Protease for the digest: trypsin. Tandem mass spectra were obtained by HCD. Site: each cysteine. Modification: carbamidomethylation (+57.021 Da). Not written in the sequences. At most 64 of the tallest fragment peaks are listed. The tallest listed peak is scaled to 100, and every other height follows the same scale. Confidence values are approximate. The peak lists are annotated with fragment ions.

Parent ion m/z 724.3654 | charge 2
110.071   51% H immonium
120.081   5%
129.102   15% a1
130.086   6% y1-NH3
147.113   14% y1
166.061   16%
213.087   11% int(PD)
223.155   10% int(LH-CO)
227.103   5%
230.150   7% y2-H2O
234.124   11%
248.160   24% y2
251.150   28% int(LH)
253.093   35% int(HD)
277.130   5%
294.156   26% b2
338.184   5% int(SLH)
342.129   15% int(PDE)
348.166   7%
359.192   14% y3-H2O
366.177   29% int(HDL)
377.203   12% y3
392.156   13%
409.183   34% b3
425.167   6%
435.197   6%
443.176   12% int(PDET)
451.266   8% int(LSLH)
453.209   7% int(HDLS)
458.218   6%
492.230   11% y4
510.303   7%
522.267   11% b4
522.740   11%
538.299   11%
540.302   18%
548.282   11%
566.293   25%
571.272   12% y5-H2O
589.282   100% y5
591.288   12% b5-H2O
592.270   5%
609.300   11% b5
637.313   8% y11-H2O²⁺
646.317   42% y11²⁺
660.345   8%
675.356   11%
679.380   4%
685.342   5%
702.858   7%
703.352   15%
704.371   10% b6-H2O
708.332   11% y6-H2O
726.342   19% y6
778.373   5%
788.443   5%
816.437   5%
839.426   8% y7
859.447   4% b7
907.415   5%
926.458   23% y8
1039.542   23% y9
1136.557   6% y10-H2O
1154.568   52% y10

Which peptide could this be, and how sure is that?
1) [Carbamyl]-IHDLSLHPDETK: high

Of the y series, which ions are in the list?
y1, y2, y3, y4, y5, y6, y7, y8, y9, y10 and y11.

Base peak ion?
Peak at m/z 589.282, assigned y5: the last 5 residues (PDETK), charge 1+.